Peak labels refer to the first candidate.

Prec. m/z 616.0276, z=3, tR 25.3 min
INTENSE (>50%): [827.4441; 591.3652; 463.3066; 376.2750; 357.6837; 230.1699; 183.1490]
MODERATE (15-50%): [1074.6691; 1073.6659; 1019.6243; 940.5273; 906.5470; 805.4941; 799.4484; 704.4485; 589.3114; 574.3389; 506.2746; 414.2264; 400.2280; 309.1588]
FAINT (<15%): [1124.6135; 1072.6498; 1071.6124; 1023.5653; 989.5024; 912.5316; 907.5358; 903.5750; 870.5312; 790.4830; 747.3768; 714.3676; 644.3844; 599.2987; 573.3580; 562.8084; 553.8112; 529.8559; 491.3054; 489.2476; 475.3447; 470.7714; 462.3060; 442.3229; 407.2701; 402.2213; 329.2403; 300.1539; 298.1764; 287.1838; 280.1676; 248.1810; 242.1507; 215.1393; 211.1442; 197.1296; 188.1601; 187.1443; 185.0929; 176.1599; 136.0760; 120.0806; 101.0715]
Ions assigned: y1 +K[TMT6plex] 376.2750; y2 +S 463.3066; y3 +Q 591.3652; y4 +L 704.4485; y5 +T 805.4941; y6 +T 906.5470; y7 +L 1019.6243; b2 +[TMT6plex]-GD 402.2213; b3 +S 489.2476; b5 +QP 714.3676; b6 +I 827.4441; b7 +L 940.5273; y3-H2O 573.3580; y3-NH3 574.3389; y3-H2O++ 287.1838; b4-H2O 599.2987; b8-H2O 1023.5653; b9-H2O 1124.6135; a6 799.4484; a7 912.5316; int PI-CO 183.1490; int LT-CO 187.1443; int LT-H2O 197.1296; int PI 211.1442; int LT 215.1393; int LQ 242.1507; Q immonium 101.0715; cleaved tag 230.1699
Suggested sequence: [TMT6plex]-GDSQPILTTLQSK[TMT6plex] (99%)
Modifications: a TMT 6/10/11-plex tag on the N-terminus and a TMT 6/10/11-plex tag on K13
Molecular formula: C75[13C]8H142N18[15N]2O26
Theoretical neutral mass: 1845.0613 Da
Precursor error: -0.2 ppm
Share of listed intensity explained: 65%
Source protein: IQ motif containing GTPase activating protein 2 (IQGAP2, A0A8V0Y7K9)
Location: 637-649
Species: Gallus gallus
Precursor neutral mass: 1845.061 Da
Order not fixed by the main ion series: G1-D2, Q4-P5

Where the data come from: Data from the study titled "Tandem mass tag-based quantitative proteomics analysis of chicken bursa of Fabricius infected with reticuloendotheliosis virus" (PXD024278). The sample material stems from Gallus gallus. Sample details: strain: specific-pathogen-free chicken; material: bursa of Fabricius; fraction: 5. Peptides were generated by digestion with trypsin. Data were collected with HCD fragmentation on Q Exactive Plus.